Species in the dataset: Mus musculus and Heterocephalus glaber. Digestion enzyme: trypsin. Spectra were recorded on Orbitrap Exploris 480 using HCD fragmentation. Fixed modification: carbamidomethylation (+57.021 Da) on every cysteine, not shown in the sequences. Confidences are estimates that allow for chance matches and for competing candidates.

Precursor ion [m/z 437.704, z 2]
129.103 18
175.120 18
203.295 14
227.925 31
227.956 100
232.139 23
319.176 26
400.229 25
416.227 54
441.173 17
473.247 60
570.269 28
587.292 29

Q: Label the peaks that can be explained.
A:
y(1) 175.120
y(2) 232.139
y(3) 319.176
y(4) 416.227
y(5) 473.247
y(6) 587.292
y(6)-NH3 570.269
b(5)-H2O 441.173

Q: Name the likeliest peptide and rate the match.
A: EGTNGPSGR
Assignment confidence: 99%

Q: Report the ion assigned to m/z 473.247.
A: mz=473.247; ion=y(5); description=the last 5 residues (GPSGR), charge 1+

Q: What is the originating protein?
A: Bifunctional epoxide hydrolase 2 (GW7_07618, G5BY92, Heterocephalus glaber), residues 44 to 52 (shared; other genes: 1).

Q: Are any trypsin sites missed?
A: There are none.

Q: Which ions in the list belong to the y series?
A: y1, y2, y3, y4, y5 and y6.